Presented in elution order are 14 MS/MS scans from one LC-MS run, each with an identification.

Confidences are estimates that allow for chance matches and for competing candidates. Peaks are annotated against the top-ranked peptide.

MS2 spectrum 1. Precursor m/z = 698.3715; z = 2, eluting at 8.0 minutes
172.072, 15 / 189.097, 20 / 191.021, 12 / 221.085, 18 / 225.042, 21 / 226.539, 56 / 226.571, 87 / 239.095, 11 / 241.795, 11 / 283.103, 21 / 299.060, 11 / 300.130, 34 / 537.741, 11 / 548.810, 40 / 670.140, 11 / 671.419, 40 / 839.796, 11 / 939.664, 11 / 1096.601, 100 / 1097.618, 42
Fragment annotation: b2 (172.072); b3-NH3 (283.103); b3 (300.130); y10^2+ (548.810); y6 (671.419); y10 (1096.601)
Candidate: NGQPEQAPLRGTK
Confidence in the match: high, 90%
PTMs: none
Formula: C58H98N20O20
Mass error: +1.3 ppm
Cleavages seen: 3 of 12
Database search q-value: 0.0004

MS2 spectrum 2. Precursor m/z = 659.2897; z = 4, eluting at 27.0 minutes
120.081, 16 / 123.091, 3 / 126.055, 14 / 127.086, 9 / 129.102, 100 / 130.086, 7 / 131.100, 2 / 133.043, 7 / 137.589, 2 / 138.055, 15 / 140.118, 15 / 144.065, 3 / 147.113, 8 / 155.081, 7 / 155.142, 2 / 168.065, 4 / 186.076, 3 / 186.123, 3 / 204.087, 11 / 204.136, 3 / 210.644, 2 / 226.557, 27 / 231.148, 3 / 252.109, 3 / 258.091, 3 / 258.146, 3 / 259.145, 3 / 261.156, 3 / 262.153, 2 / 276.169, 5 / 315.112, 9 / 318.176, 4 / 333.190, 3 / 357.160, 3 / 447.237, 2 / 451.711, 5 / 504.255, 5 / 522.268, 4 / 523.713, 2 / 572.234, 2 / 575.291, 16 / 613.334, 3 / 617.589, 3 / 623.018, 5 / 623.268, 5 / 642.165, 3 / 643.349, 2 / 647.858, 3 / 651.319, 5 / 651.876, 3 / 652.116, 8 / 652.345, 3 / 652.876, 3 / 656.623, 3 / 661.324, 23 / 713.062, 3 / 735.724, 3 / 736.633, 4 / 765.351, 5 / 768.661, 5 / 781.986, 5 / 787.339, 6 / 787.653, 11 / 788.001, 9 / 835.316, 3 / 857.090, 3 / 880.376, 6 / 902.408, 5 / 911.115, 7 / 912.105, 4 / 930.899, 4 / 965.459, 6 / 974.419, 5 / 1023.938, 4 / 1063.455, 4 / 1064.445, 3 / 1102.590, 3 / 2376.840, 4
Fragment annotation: imm F (120.081); y1-H2O (129.102); y1-NH3 (130.086); imm C(cam) (133.043); y1 (147.113); y2-H2O (186.123); y2 (204.136); b2-NH3 (259.145); y3 (261.156); b2 (276.169); y4 (318.176); b3 (333.190); y9^2+ (451.711); y6 (522.268); y7 (651.319); y8 (765.351); y9 (902.408)
Candidate: FKGPC[+57.0215]VSTHNC[+57.0215]ANVC[+57.0215]HNEGFGGGK
Confidence in the match: high, 90%
PTMs: carbamidomethylation on C5, carbamidomethylation on C11 and carbamidomethylation on C15
Formula: C109H164N36O35S3
Mass error: -0.9 ppm
Cleavages seen: 10 of 23
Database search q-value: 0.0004

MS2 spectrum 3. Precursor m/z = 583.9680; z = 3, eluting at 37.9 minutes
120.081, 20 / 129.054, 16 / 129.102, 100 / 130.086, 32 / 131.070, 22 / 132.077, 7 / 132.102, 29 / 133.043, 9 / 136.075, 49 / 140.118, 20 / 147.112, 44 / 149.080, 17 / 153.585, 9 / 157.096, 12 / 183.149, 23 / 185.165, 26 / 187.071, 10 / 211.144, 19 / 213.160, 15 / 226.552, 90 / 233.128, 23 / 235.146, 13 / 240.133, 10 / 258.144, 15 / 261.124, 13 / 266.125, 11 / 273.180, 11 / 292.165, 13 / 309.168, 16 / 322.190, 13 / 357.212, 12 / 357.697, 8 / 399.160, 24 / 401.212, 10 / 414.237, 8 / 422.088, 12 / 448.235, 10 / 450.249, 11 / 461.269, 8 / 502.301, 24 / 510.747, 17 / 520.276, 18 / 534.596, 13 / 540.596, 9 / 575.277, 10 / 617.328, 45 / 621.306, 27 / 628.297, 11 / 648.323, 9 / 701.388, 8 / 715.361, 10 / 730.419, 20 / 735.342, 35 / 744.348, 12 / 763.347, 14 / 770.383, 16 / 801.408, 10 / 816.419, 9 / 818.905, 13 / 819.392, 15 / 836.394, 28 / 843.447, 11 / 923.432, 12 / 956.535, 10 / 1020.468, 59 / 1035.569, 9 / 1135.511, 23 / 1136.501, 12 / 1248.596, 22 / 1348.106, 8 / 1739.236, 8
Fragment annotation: y1-H2O (129.102); y1-NH3 (130.086); imm C(cam) (133.043); imm Y (136.075); y1 (147.112); a2 (183.149); b2 (211.144); int KID (357.212); b7^2+ (414.237); y4 (461.269); b4 (502.301); y9^2+ (510.747); int YKID (520.276); int PYKID (617.328); y5 (621.306); b6 (730.419); y6 (735.342); y13^2+ (770.383); y14^2+ (818.905); y7 (836.394); y8 (923.432); y9 (1020.468); y10 (1135.511); y11 (1248.596)
Candidate: LPYKIDPSTNC[+57.0215]NSIK
Confidence in the match: very high, 99%
PTMs: carbamidomethylation on C11
Formula: C76H124N20O25S
Mass error: +3.1 ppm
Cleavages seen: 11 of 14
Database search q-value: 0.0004

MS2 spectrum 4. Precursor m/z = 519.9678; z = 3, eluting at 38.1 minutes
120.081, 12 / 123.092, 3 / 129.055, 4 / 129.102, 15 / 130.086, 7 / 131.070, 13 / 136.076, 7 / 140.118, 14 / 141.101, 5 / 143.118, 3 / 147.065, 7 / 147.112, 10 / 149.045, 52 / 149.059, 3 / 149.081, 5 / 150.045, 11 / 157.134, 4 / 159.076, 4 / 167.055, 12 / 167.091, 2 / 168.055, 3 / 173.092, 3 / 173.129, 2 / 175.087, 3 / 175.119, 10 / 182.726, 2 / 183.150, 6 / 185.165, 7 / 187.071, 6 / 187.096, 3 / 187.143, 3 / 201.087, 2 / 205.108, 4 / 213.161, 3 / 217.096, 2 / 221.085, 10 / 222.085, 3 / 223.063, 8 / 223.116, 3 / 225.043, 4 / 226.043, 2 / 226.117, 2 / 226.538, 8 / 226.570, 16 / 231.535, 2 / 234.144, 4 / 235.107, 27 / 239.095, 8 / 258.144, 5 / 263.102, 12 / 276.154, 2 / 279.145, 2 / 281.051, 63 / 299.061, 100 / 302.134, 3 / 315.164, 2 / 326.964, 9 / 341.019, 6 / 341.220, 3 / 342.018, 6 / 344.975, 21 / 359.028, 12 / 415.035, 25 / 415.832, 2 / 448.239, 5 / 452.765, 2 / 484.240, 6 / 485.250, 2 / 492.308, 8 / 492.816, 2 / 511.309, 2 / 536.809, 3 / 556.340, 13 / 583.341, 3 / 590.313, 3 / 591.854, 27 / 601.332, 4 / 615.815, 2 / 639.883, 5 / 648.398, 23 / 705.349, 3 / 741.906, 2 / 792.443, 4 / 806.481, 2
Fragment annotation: imm F (120.081); y1 (175.119); a2 (235.107); b2 (263.102); y9^2+ (492.308); y10^2+ (556.340); y11-NH3^2+ (583.341); y11^2+ (591.854); y12-NH3^2+ (639.883); y12^2+ (648.398)
Candidate: DFLAQGVRPSALKR
Confidence in the match: high, 90%
PTMs: none
Formula: C69H116N22O19
Mass error: +1.8 ppm
Cleavages seen: 5 of 13
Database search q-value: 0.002

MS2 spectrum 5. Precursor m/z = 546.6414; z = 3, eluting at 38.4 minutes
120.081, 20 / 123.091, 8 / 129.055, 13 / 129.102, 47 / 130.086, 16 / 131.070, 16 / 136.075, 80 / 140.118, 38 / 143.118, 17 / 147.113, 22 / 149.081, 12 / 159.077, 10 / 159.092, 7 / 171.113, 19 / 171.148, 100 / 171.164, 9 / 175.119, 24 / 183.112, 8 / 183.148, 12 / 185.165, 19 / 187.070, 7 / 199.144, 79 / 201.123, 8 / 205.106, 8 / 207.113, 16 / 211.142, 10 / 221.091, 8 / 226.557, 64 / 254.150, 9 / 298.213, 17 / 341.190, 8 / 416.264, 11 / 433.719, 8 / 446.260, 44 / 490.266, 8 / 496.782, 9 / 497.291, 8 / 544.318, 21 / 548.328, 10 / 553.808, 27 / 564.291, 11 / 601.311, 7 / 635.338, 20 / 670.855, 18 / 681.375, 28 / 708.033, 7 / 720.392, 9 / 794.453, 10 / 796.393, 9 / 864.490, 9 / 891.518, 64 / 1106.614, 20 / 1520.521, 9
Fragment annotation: imm Y (136.075); int VA-CO (143.118); int GT (159.077); int VA (171.113); a2 (171.148); y1 (175.119); int PI-CO (183.148); b2 (199.144); int PI (211.142); int YG (221.091); b3 (298.213); y5^2+ (341.190); y3 (416.264); y7^2+ (446.260); y8^2+ (496.782); y4 (544.318); y10^2+ (553.808); y11^2+ (635.338); y12^2+ (670.855); y5 (681.375); y13^2+ (720.392); y6 (794.453); y7 (891.518); y10 (1106.614)
Candidate: VVVAYGGTPIHQQLR
Confidence in the match: very high, 99%
PTMs: none
Formula: C74H120N22O20
Mass error: -1.6 ppm
Cleavages seen: 11 of 14
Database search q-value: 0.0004

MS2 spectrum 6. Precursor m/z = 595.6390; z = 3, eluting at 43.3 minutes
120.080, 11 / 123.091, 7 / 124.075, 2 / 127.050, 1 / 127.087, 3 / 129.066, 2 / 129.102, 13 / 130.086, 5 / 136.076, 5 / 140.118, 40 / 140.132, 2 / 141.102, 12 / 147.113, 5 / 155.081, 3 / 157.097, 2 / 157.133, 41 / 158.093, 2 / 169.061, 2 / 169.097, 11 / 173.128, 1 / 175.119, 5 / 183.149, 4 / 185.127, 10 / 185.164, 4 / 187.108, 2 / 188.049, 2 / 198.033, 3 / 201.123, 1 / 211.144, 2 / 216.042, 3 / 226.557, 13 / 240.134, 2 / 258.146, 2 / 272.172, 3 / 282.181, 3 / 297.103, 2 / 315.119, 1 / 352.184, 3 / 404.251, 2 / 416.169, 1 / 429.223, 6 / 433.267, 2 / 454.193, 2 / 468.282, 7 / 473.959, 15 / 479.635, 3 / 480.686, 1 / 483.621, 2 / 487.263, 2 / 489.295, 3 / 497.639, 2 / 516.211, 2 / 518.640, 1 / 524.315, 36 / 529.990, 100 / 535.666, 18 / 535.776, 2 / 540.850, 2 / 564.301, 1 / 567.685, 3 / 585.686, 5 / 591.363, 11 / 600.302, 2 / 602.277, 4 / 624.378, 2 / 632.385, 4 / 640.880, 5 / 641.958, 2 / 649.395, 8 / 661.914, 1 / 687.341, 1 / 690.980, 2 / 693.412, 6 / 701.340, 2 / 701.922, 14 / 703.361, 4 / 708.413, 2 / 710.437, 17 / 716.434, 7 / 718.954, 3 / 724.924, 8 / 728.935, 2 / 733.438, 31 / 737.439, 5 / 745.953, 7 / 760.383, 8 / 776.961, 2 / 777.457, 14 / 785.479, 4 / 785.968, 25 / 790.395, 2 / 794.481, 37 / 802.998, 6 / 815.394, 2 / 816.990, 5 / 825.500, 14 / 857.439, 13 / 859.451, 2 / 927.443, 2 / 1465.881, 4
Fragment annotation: y1-H2O (129.102); y1-NH3 (130.086); y1 (147.113); a2 (173.128); b2 (201.123); y7^2+ (352.184); y4 (404.251); y9^2+ (429.223); b6 (602.277); b7 (701.340); y7 (703.361); y8 (760.383); b8 (815.394); y9 (857.439)
Candidate: ISQASDVNLPGPSDSVAK
Confidence in the match: high, 90%
PTMs: none
Formula: C75H125N21O29
Mass error: -0.0 ppm
Cleavages seen: 9 of 17
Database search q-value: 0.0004

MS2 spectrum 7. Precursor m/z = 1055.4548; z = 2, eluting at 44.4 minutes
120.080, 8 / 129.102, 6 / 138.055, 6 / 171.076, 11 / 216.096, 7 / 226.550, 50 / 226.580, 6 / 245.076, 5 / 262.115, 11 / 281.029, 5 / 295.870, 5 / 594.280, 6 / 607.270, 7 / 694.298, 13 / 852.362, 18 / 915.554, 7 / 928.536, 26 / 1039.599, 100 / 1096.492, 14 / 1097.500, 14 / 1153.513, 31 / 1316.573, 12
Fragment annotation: imm F (120.080); y1-H2O (129.102); b2 (262.115); y6 (607.270); y7 (694.298); y9 (852.362); y11 (1096.492); y11 iso1 (1097.500); y12 (1153.513); y13 (1316.573)
Candidate: FNTNTSEYGPFGTSGSSNDK
Confidence in the match: high, 90%
PTMs: none
Formula: C89H128N24O36
Mass error: +1.3 ppm
Cleavages seen: 7 of 19
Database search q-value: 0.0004

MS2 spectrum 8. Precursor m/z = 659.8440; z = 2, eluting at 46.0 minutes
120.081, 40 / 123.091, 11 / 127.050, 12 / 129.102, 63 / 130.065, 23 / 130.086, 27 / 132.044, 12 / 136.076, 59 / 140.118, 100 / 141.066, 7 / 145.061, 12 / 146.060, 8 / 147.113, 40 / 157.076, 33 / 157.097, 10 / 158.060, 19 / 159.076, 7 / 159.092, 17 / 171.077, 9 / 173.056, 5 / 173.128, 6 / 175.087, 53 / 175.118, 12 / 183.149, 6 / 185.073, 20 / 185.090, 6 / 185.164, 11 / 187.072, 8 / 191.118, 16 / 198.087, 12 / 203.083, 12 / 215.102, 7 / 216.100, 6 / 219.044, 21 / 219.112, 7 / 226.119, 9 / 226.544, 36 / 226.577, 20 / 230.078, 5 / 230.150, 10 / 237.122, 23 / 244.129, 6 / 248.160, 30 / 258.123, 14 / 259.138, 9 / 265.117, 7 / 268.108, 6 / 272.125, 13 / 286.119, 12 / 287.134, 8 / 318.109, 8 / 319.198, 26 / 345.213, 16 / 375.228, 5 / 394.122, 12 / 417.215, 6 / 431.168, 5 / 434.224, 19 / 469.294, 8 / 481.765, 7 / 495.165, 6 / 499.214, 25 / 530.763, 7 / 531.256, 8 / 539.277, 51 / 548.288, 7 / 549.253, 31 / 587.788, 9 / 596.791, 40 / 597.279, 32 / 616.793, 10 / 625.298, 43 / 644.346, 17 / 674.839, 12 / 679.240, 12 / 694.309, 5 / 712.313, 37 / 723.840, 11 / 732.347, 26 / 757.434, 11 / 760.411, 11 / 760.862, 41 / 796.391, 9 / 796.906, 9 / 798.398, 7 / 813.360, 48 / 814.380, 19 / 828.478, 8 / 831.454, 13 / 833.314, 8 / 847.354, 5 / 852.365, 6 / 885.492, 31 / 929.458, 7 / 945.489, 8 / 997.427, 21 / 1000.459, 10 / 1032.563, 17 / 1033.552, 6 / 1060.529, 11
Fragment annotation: imm F (120.081); b2-H2O (141.066); b2 (159.076); y1 (175.118); b3-H2O (198.087); b3 (216.100); a4 (259.138); b4 (287.134); y3 (417.215); y5 (644.346); y6 (757.434); y7 (828.478); y8 (885.492); y9 (1032.563)
Candidate: ASGAFGALNINQR
Confidence in the match: high, 90%
PTMs: none
Formula: C56H91N19O18
Mass error: -4.2 ppm
Cleavages seen: 9 of 12
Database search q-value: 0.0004

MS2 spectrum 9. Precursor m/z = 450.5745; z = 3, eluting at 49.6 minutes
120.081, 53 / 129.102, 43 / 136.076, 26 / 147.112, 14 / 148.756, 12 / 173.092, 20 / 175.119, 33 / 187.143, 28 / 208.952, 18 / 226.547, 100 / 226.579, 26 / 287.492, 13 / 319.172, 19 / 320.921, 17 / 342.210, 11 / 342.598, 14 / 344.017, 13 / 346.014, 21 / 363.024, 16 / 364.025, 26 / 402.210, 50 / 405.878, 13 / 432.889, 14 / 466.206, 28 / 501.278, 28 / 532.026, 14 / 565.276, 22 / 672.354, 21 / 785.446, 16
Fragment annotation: y1 (175.119); y3 (319.172); y4-CH4SO (402.210); y4 (466.206); y5-CH4SO (501.278); y5 (565.276); b6 (672.354); b7 (785.446)
Candidate: DLKLDSIVM[+15.9949]GSR
Confidence in the match: high, 90%
PTMs: oxidation on M9
Formula: C56H100N16O20S
Mass error: -0.3 ppm
Cleavages seen: 5 of 11
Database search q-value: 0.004

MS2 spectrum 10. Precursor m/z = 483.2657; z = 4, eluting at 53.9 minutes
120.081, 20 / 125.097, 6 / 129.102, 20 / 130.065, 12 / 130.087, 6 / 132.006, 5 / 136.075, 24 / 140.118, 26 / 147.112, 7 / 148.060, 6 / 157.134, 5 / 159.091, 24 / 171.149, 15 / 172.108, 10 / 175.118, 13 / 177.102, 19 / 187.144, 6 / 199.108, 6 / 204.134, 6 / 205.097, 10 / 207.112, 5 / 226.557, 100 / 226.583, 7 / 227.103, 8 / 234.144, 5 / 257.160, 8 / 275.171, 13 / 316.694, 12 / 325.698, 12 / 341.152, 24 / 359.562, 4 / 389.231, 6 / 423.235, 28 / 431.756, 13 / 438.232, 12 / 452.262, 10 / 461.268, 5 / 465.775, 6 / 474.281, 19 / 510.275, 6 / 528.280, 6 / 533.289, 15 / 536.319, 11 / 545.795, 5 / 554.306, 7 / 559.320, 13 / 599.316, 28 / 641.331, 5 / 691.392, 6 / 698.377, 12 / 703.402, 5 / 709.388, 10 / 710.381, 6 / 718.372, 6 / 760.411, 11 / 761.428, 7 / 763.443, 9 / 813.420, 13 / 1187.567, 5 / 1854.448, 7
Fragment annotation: imm F (120.081); y1 (175.118); y5-NH3^2+ (316.694); y3 (423.235); b4-H2O (510.275); b4 (528.280); y4 (536.319); y9^2+ (559.320); b5 (599.316); b11^2+ (641.331); b6 (698.377); y6 (763.443); b7 (813.420)
Candidate: ERIEAVDPEKNLITFR
Confidence in the match: very high, 99%
PTMs: none
Formula: C85H140N24O27
Mass error: +0.9 ppm
Cleavages seen: 9 of 15
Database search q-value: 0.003

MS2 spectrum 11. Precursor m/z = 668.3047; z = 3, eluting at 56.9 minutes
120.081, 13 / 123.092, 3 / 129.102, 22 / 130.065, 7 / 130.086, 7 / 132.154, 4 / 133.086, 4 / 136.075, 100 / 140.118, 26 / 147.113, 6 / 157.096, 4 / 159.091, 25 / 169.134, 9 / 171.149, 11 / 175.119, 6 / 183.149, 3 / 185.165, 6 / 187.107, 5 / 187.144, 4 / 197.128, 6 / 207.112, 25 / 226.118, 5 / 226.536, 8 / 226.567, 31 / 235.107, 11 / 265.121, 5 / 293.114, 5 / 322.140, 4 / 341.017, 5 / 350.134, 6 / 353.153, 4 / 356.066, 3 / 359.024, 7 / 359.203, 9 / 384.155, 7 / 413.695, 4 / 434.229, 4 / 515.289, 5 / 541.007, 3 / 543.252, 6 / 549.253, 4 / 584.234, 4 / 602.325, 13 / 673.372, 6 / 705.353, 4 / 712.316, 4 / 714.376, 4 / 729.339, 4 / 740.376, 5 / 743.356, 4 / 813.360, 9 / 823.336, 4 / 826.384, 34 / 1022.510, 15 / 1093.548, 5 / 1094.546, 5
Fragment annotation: y1-H2O (129.102); y1-NH3 (130.086); imm Y (136.075); y1 (147.113); imm W (159.091); int PV-CO (169.134); int PV (197.128); a2 (207.112); b2 (235.107); int YE (293.114); int YEG (350.134); int GYY (384.155); y7^2+ (413.695); y5 (543.252); b5 (584.234); y6 (729.339); y7 (826.384); y9 (1022.510); y10 (1093.548); y10 iso1 (1094.546)
Candidate: YAYEGYYAPVPWHDGSK
Confidence in the match: very high, 99%
PTMs: none
Formula: C96H123N21O27
Mass error: +1.3 ppm
Cleavages seen: 8 of 16
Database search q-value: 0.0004

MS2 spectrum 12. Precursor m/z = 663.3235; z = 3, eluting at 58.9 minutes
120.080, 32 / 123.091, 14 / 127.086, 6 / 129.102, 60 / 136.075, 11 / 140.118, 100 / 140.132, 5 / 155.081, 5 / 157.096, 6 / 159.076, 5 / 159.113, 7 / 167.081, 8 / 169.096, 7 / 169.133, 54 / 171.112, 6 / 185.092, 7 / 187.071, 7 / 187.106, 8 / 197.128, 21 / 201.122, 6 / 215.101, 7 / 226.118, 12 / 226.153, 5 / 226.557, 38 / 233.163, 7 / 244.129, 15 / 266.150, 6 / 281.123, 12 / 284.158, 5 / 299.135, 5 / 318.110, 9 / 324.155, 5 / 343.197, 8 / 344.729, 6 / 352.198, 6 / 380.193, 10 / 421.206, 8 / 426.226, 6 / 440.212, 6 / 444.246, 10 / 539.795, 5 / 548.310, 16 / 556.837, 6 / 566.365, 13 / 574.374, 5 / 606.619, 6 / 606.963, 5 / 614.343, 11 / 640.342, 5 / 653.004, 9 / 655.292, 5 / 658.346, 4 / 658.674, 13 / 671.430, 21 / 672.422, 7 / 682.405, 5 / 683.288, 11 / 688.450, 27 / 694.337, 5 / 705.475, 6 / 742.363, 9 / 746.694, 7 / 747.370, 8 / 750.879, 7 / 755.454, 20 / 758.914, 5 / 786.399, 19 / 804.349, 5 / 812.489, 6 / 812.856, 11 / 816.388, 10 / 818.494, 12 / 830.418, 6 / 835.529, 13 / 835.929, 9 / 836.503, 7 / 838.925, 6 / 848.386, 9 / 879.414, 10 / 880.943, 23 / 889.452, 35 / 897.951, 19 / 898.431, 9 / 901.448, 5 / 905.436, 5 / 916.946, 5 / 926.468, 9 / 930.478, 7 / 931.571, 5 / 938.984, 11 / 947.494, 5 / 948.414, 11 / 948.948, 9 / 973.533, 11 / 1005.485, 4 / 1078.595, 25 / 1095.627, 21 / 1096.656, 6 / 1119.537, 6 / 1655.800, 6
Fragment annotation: a2 (159.076); b2 (187.071); b3 (318.110); y12^2+ (694.337); y13-NH3^2+ (742.363); y13^2+ (750.879); y14^2+ (786.399); y15^2+ (835.929); b17-H2O^2+ (898.431); y16^2+ (901.448); y9 (1119.537)
Candidate: DAMVALNGPSWEVETGRR
Confidence in the match: high, 90%
PTMs: none
Formula: C84H134N26O28S
Mass error: -4.8 ppm
Cleavages seen: 6 of 17
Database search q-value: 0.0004

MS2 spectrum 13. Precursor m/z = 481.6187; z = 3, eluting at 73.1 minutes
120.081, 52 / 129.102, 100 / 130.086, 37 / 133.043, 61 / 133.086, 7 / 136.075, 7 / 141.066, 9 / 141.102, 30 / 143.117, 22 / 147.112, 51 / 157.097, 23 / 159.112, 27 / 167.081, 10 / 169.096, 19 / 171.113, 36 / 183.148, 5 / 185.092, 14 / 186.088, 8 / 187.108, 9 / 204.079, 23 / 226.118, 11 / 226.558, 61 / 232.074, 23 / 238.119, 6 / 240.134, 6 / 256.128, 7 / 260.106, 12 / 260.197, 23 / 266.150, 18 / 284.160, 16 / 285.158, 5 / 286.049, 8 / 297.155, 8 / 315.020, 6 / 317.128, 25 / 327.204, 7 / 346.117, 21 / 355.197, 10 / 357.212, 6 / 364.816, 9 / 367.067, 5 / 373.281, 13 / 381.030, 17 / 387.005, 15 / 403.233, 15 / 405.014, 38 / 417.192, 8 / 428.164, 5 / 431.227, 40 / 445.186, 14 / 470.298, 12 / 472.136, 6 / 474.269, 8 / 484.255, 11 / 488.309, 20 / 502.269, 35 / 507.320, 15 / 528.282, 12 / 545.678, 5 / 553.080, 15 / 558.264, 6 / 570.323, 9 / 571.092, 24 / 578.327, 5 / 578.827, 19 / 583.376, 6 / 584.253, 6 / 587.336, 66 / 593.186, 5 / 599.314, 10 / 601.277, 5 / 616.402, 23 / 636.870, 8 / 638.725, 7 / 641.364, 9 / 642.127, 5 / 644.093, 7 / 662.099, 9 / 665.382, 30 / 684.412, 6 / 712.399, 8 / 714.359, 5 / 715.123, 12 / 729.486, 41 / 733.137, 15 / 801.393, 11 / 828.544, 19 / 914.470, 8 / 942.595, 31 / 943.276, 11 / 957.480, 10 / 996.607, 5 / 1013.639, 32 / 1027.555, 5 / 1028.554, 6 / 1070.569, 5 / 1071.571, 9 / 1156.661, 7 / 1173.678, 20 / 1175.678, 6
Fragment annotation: y1-H2O (129.102); y1-NH3 (130.086); imm C(cam) (133.043); a2 (143.117); y1 (147.112); b2 (171.113); y2 (260.197); int GVC[+57.0215] (317.128); int NVL (327.204); int C[+57.0215]AN (346.117); int LKD (357.212); y3 (373.281); int VC[+57.0215]AN (445.186); y4-H2O (470.298); y4 (488.309); y9^2+ (507.320); y10-H2O^2+ (578.327); y10-NH3^2+ (578.827); y10^2+ (587.336); y5 (616.402); y11^2+ (636.870); y12^2+ (665.382); b7 (714.359); y6 (729.486); y8 (942.595); y9-NH3 (996.607); y9 (1013.639); b10 (1070.569)
Candidate: LGVC[+57.0215]ANVLKDLLK
Confidence in the match: very high, 99%
PTMs: carbamidomethylation on C4
Formula: C64H115N17O18S
Mass error: +1.1 ppm
Cleavages seen: 11 of 12
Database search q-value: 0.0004

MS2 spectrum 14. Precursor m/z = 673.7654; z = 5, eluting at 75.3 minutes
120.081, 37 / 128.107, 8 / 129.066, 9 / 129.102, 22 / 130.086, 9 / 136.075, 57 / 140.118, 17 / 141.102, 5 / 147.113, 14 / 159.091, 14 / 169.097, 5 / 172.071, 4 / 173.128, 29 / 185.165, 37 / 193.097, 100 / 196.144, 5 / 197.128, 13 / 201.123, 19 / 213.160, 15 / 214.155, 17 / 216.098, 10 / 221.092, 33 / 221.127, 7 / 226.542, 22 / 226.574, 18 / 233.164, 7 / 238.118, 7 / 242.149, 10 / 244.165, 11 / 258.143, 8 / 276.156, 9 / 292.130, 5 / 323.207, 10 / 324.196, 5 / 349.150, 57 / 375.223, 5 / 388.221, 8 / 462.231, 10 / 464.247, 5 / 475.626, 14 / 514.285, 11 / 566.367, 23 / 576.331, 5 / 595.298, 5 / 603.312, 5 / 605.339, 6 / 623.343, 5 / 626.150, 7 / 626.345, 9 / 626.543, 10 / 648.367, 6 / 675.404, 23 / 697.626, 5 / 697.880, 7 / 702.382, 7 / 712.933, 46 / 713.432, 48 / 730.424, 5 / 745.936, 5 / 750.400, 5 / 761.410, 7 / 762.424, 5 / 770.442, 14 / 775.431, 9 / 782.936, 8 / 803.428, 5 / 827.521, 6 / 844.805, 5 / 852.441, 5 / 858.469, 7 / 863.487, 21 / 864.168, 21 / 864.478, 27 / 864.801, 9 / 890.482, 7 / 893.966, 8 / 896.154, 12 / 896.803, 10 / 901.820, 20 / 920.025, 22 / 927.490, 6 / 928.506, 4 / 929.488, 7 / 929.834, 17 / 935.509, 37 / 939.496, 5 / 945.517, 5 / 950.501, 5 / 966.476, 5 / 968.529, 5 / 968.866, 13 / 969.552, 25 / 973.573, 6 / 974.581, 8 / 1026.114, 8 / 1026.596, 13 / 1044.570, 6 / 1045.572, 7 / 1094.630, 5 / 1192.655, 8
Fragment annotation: y1-H2O (129.102); y1-NH3 (130.086); imm Y (136.075); y1 (147.113); imm W (159.091); int NG (172.071); int VT-CO (173.128); int IV-CO (185.165); a2 (193.097); int VT (201.123); int IV (213.160); int QI-CO (214.155); int TN (216.098); b2 (221.092); int QI (242.149); y2-H2O (258.143); y2 (276.156); int YQ (292.130); b3 (349.150); y3 (375.223); y7^2+ (388.221); b4 (462.231); y13^3+ (475.626); y13^2+ (712.933); y13^2+ iso1 (713.432); y14^2+ (770.442); y7 (775.431); y22^3+ (844.805); y15^2+ (863.487); y24^3+ (901.820); y16^2+ (920.025); y9-NH3 (928.506); y25^3+ (935.509); y26^3+ (968.529); y26^3+ iso1 (968.866); y17^2+ (969.552); y18^2+ (1026.114); y19^2+ (1094.630)
Candidate: GYQIVTNGTENHLVLWDLRPLGLTGNKVEK
Confidence in the match: very high, 99%
PTMs: none
Formula: C151H242N42O45
Mass error: -1.0 ppm
Cleavages seen: 17 of 29
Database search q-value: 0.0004

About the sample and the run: The analysed material came from Arabidopsis thaliana. Enzymatic digestion was performed using trypsin. MS/MS on Orbitrap Exploris 480, fragmentation by HCD.